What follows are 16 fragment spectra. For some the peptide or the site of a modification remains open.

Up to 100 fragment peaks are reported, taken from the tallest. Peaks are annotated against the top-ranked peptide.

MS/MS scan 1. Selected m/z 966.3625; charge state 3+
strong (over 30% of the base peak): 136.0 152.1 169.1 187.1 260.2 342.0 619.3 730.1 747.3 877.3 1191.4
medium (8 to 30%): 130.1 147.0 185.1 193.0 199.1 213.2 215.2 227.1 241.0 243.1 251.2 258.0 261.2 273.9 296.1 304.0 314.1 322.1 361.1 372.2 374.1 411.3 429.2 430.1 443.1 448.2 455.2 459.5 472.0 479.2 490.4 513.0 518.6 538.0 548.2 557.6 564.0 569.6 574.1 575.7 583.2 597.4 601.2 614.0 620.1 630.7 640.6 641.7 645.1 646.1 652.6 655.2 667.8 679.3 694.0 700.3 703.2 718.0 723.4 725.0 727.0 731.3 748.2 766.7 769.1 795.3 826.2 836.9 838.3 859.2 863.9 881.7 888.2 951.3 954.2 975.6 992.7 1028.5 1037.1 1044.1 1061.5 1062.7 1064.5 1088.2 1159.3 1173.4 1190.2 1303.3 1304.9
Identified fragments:
imm. Y 136.0
y1 147.0
y2 260.2
y3 361.1
y4 490.4
y5 619.3
y7 877.3
y9-H3PO4 1061.5
y9 1159.3
Leading candidate: GDFDSDEES[Phospho]LGYTLES[Phospho]DEEEETLK - 45%; alternatively GDFDSDEESLGYT[Phospho]LES[Phospho]DEEEETLK - 25%; alternatively GDFDS[Phospho]DEESLGYTLES[Phospho]DEEEETLK - 25%
The fragments leave the site open.
Source protein: SMC5-SMC6 complex localization factor protein 2 (Slf2, Q6P9P0)
Location: 704-727

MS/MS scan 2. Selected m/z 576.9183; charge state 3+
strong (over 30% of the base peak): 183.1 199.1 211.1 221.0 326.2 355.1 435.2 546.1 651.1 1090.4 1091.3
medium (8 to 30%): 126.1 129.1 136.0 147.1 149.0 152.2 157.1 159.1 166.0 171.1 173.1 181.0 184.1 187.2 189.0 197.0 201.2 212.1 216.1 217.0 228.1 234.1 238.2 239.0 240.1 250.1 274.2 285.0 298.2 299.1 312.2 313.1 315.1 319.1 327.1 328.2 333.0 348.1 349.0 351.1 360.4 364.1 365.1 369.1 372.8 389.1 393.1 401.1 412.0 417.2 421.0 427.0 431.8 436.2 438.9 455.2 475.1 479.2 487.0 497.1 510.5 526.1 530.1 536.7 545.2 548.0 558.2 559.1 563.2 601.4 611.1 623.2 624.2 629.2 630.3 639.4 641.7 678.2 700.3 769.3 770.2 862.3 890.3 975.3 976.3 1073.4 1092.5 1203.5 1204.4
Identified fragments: -
Leading candidate: none found

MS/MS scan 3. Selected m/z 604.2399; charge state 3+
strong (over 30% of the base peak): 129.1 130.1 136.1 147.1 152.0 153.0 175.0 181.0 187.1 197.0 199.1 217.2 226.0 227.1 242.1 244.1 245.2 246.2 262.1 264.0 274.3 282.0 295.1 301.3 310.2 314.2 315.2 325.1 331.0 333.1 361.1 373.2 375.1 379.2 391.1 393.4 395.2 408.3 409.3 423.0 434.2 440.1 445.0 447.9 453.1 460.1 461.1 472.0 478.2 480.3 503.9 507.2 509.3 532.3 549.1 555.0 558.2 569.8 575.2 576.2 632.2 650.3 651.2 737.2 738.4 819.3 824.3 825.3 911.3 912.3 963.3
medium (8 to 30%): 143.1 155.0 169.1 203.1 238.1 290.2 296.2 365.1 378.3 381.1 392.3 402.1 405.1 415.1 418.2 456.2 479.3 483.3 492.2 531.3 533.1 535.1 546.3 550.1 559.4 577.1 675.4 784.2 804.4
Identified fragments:
y1 147.1
b2-H3PO4 197.0
y2 262.1
b2 295.1
y3 391.1
b4-H3PO4 395.2
y9²⁺ 456.2
y4 492.2
y5 549.1
y5 iso1 550.1
b5-H3PO4 576.2
b5-H3PO4 iso1 577.1
y6 650.3
y6 iso1 651.2
y7 737.2
y7 iso1 738.4
b15-H3PO4²⁺ 784.2
y8 824.3
y9 911.3
y9 iso1 912.3
Leading candidate: LT[Phospho]PTT[Phospho]PESSSTGTEDK - 70%; alternatively LTPT[Phospho]T[Phospho]PESSSTGTEDK - 20%; alternatively LT[Phospho]PT[Phospho]TPESSSTGTEDK - 10%
The fragments leave the site open.
Source protein: Sequestosome-1 (Sqstm1, Q64337)
Location: 268-283

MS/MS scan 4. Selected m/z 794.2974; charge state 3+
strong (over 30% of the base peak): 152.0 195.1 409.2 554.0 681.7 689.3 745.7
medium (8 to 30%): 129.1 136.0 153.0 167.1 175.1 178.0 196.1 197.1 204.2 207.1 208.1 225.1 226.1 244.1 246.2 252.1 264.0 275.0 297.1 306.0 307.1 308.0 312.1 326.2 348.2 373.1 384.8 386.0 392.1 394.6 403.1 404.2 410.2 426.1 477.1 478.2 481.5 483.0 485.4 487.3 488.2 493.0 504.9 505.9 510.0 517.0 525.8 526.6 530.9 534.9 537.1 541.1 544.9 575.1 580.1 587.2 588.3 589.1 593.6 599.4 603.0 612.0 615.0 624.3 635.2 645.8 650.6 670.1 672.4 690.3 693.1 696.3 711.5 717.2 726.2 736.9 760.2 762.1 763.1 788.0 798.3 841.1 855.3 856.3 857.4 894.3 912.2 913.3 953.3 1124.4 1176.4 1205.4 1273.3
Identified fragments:
y1 175.1
b2-H2O 207.1
b2 225.1
y2 312.1
b3 326.2
y3 409.2
y3 iso1 410.2
y15-H3PO4³⁺ or y10-H3PO4²⁺ 554.0
b6 624.3
y6-H3PO4 689.3
b8 or b15²⁺ 798.3
b9-H2O or b17-H2O²⁺ 894.3
b9 912.2
y8-H3PO4 953.3
b11 1176.4
y10 1205.4
Leading candidate: HSTPSNSSNPS[Phospho]GPPS[Phospho]PNS[Phospho]PHR - 90%; alternatively HSTPSNSS[Phospho]NPSGPPS[Phospho]PNS[Phospho]PHR - 5%
The fragments leave the site open.
Mods: phosphorylation on S11, phosphorylation on S15 and phosphorylation on S18
Source protein: Serine/threonine-protein kinase MRCK beta (Cdc42bpb, Q7TT50)
Location: 1678-1698

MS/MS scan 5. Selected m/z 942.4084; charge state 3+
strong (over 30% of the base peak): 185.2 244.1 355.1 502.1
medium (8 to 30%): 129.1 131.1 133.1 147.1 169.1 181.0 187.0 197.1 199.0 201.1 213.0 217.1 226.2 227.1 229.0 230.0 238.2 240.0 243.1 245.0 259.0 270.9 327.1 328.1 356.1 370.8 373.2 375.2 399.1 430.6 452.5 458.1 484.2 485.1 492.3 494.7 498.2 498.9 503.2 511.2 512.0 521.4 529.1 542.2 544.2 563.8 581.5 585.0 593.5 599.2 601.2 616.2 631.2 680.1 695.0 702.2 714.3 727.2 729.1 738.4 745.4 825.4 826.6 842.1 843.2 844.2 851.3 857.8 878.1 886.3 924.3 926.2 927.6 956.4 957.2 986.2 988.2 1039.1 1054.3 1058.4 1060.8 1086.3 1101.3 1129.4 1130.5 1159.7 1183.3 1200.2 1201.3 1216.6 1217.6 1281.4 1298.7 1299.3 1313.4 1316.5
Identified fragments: -
Leading candidate: no peptide assigned

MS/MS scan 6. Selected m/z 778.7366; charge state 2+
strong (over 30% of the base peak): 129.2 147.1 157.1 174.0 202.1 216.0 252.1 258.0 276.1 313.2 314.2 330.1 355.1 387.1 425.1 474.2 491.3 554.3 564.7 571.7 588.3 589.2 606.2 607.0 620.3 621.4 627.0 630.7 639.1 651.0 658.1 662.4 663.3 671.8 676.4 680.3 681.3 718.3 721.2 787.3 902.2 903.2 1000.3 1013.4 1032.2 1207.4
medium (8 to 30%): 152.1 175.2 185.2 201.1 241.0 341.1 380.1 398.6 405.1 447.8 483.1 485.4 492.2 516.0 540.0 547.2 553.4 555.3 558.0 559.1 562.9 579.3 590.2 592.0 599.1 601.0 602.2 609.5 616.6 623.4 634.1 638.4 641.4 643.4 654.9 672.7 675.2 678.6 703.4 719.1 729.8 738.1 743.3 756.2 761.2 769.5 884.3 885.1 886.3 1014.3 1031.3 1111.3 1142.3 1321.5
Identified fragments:
y1-H2O 129.2
y1 147.1
a2 174.0
b2-NH3 185.2
b2 202.1
y2 276.1
b3-NH3 313.2
b3 330.1
y3 405.1
y4-H3PO4 474.2
y5-H3PO4 589.2
y5-H3PO4 iso1 590.2
y6-H3PO4 718.3
p-H3PO4²⁺ 729.8
y8-H3PO4 1000.3
Leading candidate: NSQEDS[Phospho]EDS[Phospho]EEK - 99%
Mods: phosphorylation on S6 and phosphorylation on S9
Source protein: Nuclear ubiquitous casein and cyclin-dependent kinase substrate 1 (Nucks1, Q80XU3)
Location: 53-64

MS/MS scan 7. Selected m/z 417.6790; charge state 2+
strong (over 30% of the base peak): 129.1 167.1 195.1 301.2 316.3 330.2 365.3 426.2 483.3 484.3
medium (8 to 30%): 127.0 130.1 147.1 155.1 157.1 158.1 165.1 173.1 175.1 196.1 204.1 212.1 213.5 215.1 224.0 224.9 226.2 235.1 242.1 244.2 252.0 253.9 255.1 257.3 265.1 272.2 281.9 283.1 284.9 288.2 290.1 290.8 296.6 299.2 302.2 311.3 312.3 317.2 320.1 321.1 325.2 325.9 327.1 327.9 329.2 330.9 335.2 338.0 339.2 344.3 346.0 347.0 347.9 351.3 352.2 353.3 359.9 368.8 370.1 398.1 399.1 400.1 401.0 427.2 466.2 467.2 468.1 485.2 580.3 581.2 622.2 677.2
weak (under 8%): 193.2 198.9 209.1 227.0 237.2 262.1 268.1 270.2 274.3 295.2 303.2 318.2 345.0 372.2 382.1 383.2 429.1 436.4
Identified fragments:
y1-H2O or b2-H3PO4 157.1
y1 175.1
b2 255.1
y2 272.2
y3 329.2
y4 426.2
y4 iso1 427.2
y5 483.3
y5 iso1 484.3
y6 580.3
y6 iso1 581.2
Leading candidate: SS[Phospho]PGPGPR - 85%; alternatively S[Phospho]SPGPGPR - 10%
The fragments leave the site open.
Mods: phosphorylation on S2
Source protein: Zinc finger protein ZFPM1 (Zfpm1, O35615)
Location: 650-657

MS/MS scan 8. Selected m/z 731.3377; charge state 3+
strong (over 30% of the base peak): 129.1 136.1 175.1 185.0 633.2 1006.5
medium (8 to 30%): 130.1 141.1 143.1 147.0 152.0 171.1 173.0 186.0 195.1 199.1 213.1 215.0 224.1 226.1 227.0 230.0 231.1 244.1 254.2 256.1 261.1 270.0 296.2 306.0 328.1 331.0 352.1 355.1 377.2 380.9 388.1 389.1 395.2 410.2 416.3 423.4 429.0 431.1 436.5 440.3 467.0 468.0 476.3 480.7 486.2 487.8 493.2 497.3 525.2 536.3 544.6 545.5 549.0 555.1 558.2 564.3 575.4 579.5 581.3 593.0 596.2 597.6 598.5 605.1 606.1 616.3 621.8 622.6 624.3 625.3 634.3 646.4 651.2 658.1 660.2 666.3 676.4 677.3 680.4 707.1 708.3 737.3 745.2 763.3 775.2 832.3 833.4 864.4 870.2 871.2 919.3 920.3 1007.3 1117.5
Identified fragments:
y1 175.1
b2 230.0
b3 331.0
y3 377.2
b4 388.1
y4 476.3
b5 525.2
y5 605.1
y12²⁺ 616.3
b6 624.3
y6 676.4
b7 737.3
y7 775.2
y8 832.3
y8 iso1 833.4
y9 919.3
y10 1006.5
y10 iso1 1007.3
Leading candidate: TQTGHVLGS[Phospho]PQSSGVAEVSDR - 99%
Mods: phosphorylation on S9
Source protein: E3 ubiquitin-protein ligase RNF213 (Rnf213, E9Q555)
Location: 4499-4519

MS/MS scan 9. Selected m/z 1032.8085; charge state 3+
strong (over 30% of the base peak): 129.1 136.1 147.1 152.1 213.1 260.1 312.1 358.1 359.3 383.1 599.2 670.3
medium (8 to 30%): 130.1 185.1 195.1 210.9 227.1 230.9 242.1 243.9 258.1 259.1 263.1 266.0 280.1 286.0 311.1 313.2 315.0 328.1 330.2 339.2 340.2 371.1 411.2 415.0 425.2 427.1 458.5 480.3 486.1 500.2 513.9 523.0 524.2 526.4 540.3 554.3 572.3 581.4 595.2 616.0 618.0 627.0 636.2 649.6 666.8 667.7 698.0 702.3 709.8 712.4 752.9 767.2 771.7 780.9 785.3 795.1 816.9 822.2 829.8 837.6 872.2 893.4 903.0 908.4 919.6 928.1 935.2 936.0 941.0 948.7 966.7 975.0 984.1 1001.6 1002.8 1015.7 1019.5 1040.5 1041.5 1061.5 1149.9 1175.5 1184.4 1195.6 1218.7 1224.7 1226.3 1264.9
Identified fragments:
y1 147.1
b2 242.1
y2 260.1
y3 359.3
b3 371.1
b4 500.2
b5 599.2
y6 670.3
b6 712.4
y7 785.3
b14²⁺ 872.2
b15²⁺ 936.0
y18²⁺ 1001.6
y10 1040.5
y10 iso1 1041.5
y20²⁺ 1149.9
Leading candidate: IKEEVLSES[Phospho]ET[Phospho]EAHQDAAALDPDVVIK - 50%; alternatively IKEEVLS[Phospho]ES[Phospho]ETEAHQDAAALDPDVVIK - 25%; alternatively IKEEVLS[Phospho]ESET[Phospho]EAHQDAAALDPDVVIK - 20%
The fragments leave the site open.
Source protein: Anaphase-promoting complex subunit 4 (Anapc4, Q91W96)
Location: 771-797

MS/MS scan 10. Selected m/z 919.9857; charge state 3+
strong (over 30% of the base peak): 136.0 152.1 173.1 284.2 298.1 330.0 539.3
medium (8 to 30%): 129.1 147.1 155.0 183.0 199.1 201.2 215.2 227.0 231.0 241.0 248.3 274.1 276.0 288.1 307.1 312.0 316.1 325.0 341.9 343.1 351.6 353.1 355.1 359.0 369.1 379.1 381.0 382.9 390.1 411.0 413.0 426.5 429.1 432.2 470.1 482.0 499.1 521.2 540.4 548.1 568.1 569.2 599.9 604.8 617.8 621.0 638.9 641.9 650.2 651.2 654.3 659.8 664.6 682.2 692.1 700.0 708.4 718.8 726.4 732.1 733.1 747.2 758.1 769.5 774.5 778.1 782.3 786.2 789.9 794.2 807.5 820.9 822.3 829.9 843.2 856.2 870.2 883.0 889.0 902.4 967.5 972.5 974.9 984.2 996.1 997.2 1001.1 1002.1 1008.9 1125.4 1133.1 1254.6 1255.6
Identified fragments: -
Leading candidate: unknown

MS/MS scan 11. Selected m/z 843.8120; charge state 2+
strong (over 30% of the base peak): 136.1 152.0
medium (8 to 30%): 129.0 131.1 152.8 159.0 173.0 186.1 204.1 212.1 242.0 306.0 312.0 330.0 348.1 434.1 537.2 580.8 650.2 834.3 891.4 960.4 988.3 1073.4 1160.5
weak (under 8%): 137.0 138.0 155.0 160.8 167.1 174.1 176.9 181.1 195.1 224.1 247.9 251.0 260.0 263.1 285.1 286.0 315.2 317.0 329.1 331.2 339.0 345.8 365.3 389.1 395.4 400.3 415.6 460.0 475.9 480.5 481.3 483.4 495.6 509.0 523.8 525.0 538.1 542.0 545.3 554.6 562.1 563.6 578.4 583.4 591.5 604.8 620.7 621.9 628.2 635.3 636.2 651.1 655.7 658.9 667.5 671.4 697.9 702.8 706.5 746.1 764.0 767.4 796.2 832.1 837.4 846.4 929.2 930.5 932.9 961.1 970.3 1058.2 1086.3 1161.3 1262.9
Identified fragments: -
Leading candidate: no reliable match

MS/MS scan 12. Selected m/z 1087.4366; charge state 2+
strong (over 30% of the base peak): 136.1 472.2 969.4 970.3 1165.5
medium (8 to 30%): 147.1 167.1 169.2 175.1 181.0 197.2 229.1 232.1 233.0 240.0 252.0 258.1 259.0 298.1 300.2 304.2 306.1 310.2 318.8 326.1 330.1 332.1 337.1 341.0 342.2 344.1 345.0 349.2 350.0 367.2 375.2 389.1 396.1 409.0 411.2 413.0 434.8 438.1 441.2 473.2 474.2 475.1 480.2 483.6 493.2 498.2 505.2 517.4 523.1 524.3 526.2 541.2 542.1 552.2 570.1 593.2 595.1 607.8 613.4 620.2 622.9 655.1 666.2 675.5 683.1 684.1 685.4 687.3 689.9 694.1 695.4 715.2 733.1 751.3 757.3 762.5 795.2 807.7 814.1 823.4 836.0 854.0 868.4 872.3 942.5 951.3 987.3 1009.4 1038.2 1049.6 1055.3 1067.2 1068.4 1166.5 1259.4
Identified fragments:
y1 147.1
y2-H2O 258.1
b4-H3PO4 341.0
y3 375.2
b5-H3PO4 438.1
y4 472.2
y4 iso1 473.2
y5-H3PO4 541.2
b7-H3PO4 684.1
y7-H3PO4 757.3
y8-H3PO4 872.3
y9-H3PO4 969.4
b10-H3PO4 1009.4
y9 1067.2
y11-H3PO4 1165.5
Leading candidate: ASLS[Phospho]PMDEPVPDSES[Phospho]PVEK - 85%; alternatively AS[Phospho]LSPMDEPVPDSES[Phospho]PVEK - 10%; alternatively ASLS[Phospho]PMDEPVPDS[Phospho]ESPVEK - 5%
The fragments leave the site open.
Mods: phosphorylation on S4 and phosphorylation on S15
Source protein: Microtubule-associated protein 1B (Map1b, P14873)
Location: 1370-1388

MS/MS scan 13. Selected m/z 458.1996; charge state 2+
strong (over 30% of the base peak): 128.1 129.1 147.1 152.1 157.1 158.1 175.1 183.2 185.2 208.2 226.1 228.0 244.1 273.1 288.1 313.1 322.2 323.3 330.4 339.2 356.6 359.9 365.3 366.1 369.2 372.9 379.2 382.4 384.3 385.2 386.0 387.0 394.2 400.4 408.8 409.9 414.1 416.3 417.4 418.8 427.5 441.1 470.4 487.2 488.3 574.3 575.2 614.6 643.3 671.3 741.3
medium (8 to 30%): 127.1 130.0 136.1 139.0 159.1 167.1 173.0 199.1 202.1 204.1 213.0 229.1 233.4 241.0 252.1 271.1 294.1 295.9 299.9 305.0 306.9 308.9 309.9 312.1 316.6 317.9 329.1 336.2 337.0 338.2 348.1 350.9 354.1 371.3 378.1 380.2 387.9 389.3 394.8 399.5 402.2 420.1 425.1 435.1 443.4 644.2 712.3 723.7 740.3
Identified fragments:
a2 147.1
y1-H2O or b2-H2O 157.1
y1 or b2 175.1
b3-H3PO4 or y4²⁺ 244.1
y2 288.1
y6²⁺ 371.3
b5-H3PO4 402.2
y3 416.3
y4 487.2
y5 574.3
y5 iso1 575.2
y6-H3PO4 or b7-H3PO4 643.3
y6 741.3
Leading candidate: SSS[Phospho]SAQLR - 70%; alternatively S[Phospho]SSSAQLR - 15%; alternatively SS[Phospho]SSAQLR - 10%
The fragments leave the site open.
Source protein: Tumor suppressor ARF (Cdkn2a, Q64364)
Location: 73-80

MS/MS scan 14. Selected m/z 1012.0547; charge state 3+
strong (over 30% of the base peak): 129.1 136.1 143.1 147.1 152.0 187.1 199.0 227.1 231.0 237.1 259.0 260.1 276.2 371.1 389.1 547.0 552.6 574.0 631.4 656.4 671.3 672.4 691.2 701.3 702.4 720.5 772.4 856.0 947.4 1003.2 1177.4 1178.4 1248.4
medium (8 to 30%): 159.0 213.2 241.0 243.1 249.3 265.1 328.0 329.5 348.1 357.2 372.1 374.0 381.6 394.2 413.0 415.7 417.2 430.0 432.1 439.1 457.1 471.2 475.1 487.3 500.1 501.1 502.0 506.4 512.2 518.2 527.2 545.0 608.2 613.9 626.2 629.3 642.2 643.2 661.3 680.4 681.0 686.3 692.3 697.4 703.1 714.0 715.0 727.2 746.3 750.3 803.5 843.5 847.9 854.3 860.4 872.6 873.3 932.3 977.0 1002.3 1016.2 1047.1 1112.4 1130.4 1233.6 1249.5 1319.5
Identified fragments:
imm. Y 136.1
y1 147.1
a2 237.1
y2-NH3 243.1
y2 260.1
b2 265.1
y3 389.1
y4 518.2
b4 527.2
y5 631.4
y6 746.3
y7 860.4
y8 947.4
b9-H3PO4 1130.4
y10 1177.4
y10 iso1 1178.4
y11 1248.4
y11 iso1 1249.5
y12 1319.5
Leading candidate: YTFDFS[Phospho]EEEDDDAAAADDSNDLEELK - 98%
Mods: phosphorylation on S6
Source protein: DNA topoisomerase 2-beta (Top2b, Q64511)
Location: 1358-1383

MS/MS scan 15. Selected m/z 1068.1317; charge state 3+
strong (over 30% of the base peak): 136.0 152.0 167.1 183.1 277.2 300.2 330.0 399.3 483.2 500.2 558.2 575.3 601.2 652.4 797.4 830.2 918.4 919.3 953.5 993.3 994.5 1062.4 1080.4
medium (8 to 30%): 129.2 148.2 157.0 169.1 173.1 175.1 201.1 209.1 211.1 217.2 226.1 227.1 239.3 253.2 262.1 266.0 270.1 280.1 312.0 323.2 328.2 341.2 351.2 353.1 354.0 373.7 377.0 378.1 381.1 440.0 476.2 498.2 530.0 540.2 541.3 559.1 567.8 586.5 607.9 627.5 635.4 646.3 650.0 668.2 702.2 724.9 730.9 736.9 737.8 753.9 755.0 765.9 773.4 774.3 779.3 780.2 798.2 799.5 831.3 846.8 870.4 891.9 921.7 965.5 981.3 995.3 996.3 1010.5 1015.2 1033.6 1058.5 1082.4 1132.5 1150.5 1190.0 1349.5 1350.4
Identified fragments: -
Leading candidate: unidentified

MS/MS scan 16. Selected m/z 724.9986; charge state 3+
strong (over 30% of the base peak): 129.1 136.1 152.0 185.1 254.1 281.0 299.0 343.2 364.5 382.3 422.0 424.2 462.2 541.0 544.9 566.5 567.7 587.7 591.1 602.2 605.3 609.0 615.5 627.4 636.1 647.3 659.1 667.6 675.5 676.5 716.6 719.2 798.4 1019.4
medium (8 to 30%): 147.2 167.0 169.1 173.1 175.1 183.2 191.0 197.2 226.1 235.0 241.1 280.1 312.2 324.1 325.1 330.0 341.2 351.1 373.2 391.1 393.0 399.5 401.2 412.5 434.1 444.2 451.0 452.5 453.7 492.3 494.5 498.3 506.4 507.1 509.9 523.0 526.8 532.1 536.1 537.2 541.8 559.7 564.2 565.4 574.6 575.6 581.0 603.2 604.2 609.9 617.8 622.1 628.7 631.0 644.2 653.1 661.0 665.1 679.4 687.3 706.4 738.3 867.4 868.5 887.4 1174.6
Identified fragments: -
Leading candidate: unidentified

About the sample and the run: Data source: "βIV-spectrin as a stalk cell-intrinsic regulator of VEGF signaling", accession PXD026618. The sample was obtained from Mus musculus. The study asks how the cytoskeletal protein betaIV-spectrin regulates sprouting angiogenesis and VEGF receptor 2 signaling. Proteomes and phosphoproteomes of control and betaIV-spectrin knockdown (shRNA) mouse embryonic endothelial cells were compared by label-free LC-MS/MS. Tandem mass spectra were obtained on Orbitrap Fusion Lumos. Expect fragment mass errors of up to 0.5 m/z.